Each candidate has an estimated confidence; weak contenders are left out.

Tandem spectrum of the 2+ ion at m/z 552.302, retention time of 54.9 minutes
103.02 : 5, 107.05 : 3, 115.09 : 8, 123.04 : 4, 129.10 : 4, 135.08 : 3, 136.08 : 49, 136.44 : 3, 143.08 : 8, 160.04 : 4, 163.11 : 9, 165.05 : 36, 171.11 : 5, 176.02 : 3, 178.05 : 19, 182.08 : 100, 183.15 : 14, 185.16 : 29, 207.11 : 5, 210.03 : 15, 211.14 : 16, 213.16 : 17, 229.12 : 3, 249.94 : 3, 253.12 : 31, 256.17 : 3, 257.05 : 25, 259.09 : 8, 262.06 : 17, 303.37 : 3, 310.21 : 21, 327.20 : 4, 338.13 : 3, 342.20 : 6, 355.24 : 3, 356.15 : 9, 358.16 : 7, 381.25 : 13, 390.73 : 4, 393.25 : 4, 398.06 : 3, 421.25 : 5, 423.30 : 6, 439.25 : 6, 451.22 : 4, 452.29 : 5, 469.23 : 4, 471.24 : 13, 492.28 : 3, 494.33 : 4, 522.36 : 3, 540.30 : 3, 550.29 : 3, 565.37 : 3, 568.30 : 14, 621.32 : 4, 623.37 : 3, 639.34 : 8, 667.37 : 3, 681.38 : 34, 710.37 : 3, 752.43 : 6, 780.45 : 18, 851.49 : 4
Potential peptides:
* LVEEPIVAAY (prob. 99%)
Modifications: none; Molecular formula: C52H82N10O16; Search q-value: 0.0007; Measured neutral mass: 1102.589 Da
Ions assigned: 182.08 is y1; 136.08 is immonium Y; 681.38 is b6; 253.12 is y2; 185.16 is a2; 310.21 is internal PIV; 780.45 is b7; 213.16 is b2; 211.14 is internal PI; 183.15 is internal PI-CO; 568.30 is b5; 381.25 is internal PIVA; 471.24 is b4; 356.15 is internal EEP; 259.09 is internal EE; 143.08 is internal AA; 115.09 is internal AA-CO; 358.16 is internal VEE; 342.20 is b3; 439.25 is internal EPIV; 452.29 is internal PIVAA; 171.11 is internal VA; 851.49 is b8; 469.23 is internal EEPI; 338.13 is internal EEP-H2O; 229.12 is internal VE; 540.30 is a5; 355.24 is internal IVAA; 550.29 is b5-H2O

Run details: The proteins had been digested by trypsin. Instrument: Q Exactive (fragmentation by HCD).